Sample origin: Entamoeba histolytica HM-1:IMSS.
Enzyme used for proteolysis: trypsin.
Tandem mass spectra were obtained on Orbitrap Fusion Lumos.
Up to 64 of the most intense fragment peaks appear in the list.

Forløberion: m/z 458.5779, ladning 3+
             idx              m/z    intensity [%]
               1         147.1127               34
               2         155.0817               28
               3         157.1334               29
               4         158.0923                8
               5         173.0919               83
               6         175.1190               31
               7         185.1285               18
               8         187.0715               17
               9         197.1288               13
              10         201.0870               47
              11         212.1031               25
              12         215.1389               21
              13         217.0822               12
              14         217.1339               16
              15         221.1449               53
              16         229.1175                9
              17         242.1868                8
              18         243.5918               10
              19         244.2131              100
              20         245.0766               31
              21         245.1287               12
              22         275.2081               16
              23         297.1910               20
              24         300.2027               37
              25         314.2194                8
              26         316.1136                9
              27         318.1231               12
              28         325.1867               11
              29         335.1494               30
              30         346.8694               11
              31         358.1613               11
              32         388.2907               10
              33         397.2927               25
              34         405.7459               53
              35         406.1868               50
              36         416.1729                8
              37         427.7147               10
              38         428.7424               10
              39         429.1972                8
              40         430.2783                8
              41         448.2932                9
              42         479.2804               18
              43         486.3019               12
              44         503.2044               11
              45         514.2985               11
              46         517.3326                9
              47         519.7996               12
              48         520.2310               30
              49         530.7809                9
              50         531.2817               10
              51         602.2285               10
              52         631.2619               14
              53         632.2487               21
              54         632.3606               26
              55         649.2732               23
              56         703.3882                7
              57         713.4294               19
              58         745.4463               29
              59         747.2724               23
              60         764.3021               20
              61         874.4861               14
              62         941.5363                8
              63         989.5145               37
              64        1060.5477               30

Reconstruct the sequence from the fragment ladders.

Given a precursor m/z of 458.5779 and a charge of 3+, the neutral mass equals 1372.712 Da.

y ladder, starting at 19.018 for water plus a proton, read from the C-terminus:
y1 147.1127: +128.0949 = K
y2 275.2081: +128.0954 = K
y3 388.2907: +113.0826 = L/I
y4 517.3326: +129.0419 = E
y5 632.3606: +115.0280 = D
y6 745.4463: +113.0857 = L/I
y7 874.4861: +129.0398 = E
y8 989.5145: +115.0284 = D
y9 1060.5477: +71.0332 = A
Gap between the last y ion and the whole peptide (MH+): 313.17 = an unassigned stretch

Combined: (313.17 Da)ADELDELKK. These steps give only the mass of each gap. Leu and Ile weigh the same, so both are written L.

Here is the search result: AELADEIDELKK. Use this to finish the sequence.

- AEL: calculated 313.164, observed 313.17
The peptide's calculated mass is 1372.709 Da.

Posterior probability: 99%
Interpreted peaks: [(147.1127, "y1"), (275.2081, "y2"), (388.2907, "y3"), (517.3326, "y4"), (632.3606, "y5"), (745.4463, "y6"), (874.4861, "y7"), (989.5145, "y8"), (1060.5477, "y9"), (530.7809, "y9^2+"), (201.0870, "b2"), (428.7424, "y7-H2O^2+"), (173.0919, "a2"), (316.1136, "ADE internal"), (358.1613, "DEI internal"), (429.1972, "ELAD internal"), (531.2817, "y9^2+ isotope")]